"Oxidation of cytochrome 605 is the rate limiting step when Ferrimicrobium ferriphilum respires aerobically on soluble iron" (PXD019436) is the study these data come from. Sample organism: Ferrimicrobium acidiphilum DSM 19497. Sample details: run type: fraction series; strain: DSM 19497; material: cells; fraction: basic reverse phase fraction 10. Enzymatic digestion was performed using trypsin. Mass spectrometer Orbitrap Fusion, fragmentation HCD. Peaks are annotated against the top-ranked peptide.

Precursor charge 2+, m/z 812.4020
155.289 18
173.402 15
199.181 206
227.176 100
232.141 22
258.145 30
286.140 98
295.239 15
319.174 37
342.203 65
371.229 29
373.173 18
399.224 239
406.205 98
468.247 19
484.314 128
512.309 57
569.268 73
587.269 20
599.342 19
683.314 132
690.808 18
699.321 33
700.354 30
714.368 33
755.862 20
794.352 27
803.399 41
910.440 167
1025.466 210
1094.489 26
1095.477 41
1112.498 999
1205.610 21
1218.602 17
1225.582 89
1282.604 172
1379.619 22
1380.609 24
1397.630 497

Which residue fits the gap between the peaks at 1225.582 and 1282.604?
For a gap of 57.022, the match is glycine (G), with residue mass 57.021.

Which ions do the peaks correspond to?
232.141: y2
319.174: y3
406.205: y4
569.268: y5
683.314: y6
910.440: y8
1025.466: y9
1112.498: y10
1225.582: y11
1282.604: y12
1397.630: y13
699.321: y13++
755.862: y14++
227.176: b2
342.203: b3
399.224: b4
512.309: b5
599.342: b6
714.368: b7
1218.602: b11
1094.489: y10-H2O
1095.477: y10-NH3
1379.619: y13-H2O
1380.609: y13-NH3
690.808: y13-NH3++
199.181: a2
371.229: a4
484.314: a5
803.399: precursor-H2O++
258.145: int GIS
286.140: int IDG
373.173: int DGIS

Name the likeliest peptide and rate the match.
LIDGISDVQNYSSGR, probability 99%

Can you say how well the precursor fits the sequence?
Using the theoretical m/z of 812.4023, one obtains an error of -0.3 ppm.

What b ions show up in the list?
b2, b3, b4, b5, b6, b7 and b11.